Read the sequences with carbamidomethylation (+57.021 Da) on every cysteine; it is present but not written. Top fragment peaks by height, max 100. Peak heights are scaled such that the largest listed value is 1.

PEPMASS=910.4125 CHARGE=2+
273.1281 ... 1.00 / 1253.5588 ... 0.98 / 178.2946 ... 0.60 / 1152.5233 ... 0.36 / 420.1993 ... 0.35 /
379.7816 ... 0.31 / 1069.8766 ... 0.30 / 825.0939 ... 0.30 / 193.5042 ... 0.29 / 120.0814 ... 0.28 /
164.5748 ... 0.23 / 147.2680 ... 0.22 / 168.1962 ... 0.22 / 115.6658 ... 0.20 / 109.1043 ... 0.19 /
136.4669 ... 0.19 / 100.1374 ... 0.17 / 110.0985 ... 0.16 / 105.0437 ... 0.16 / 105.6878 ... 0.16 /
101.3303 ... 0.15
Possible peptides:
- [+42.0106]-MVFFTCNACGESVKK: good
Molecular formula: C78H122N20O24S3
Calculated mass: 1818.8103 Da
Precursor mass error: +0.1 ppm
Share of listed intensity explained: 44%
Bond coverage: 4 of 14
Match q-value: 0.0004
Stretches of unproven order: M1-V2, C6-K15
Identified fragments:
  1152.5233 y10
  1253.5588 y11
  273.1281 b2
  420.1993 b3
  120.0814 immonium F

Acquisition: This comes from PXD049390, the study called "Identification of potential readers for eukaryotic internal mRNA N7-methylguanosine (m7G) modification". The sample was prepared from Homo sapiens. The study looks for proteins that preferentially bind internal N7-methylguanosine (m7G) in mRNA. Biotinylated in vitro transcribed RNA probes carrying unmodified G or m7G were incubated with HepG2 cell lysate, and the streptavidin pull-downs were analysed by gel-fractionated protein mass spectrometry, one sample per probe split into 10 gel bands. Conditions of this sample: strain: HepG2; material: cell lysate; extract: biotinylated RNA probe streptavidin pull-down; fraction: gel band 05. Protease: trypsin. Measurements were performed with Orbitrap Fusion Lumos as the instrument.